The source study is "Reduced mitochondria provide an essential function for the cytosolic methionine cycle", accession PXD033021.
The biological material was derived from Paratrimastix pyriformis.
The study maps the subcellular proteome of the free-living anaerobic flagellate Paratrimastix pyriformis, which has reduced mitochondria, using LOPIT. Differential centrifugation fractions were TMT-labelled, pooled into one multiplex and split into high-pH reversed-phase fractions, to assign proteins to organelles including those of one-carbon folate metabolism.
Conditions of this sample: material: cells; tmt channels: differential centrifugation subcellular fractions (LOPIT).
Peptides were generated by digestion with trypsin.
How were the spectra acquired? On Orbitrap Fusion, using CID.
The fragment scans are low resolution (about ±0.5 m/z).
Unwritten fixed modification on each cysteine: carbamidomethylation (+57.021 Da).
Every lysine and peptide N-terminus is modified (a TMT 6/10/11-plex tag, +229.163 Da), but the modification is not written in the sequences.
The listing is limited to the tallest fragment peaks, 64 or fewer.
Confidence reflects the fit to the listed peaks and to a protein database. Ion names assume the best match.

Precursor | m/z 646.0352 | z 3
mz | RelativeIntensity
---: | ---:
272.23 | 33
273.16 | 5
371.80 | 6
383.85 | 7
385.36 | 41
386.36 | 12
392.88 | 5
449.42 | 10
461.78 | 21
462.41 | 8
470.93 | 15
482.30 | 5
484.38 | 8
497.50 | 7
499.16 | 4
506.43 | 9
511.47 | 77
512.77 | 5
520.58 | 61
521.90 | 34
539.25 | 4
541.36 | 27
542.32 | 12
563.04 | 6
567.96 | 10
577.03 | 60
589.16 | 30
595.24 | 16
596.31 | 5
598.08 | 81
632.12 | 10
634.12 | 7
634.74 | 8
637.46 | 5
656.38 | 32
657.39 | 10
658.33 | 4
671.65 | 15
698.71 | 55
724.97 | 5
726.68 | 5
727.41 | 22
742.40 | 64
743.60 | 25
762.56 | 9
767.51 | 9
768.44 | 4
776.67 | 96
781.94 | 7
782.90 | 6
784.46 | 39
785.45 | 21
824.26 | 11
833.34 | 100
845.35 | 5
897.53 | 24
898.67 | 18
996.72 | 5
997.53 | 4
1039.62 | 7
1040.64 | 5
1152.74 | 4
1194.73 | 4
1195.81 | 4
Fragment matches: y2 = 272.23, y3 = 385.36, y4 = 484.38, y5 = 541.36, y6 = 656.38, y7 = 784.46, y7²⁺ = 392.88, y8 = 897.53, y8²⁺ = 449.42, y9 = 996.72, y11 = 1194.73, y11²⁺ = 598.08, y12²⁺ = 671.65, b2 = 482.30, b3 = 595.24, b4 = 742.40, b4²⁺ = 371.80, b6²⁺ = 470.93, b7 = 1039.62, b7²⁺ = 520.58, b8 = 1152.74, b8²⁺ = 577.03, b10²⁺ = 698.71, b12²⁺ = 776.67, b13²⁺ = 833.34, b7-H2O²⁺ = 511.47, b8-H2O²⁺ = 567.96, b9-H2O²⁺ = 632.12, b12-H2O²⁺ or y7-NH3 = 767.51, y3 M+1 = 386.36, y5 M+1 = 542.32, b3 M+1 = 596.31, y6 M+1 = 657.39, y8 M+1 = 898.67, b7 M+1 = 1040.64, y11 M+1 = 1195.81
Proposed sequence: HDLFPTVIQN[Deamidated]GVLPR, 98%
Chemical formula: C86[13C]4H143N22[15N]O24
Mass error: +2.9 ppm
Share of listed intensity explained: 77%
Bonds covered: 11 of 14
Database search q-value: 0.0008
Source protein: Bifunctional protein FolD (PAPYR_7243, A0ABQ8UHG2)
Order not fixed by the main ion series: H1-D2, P5-T6, P14-R15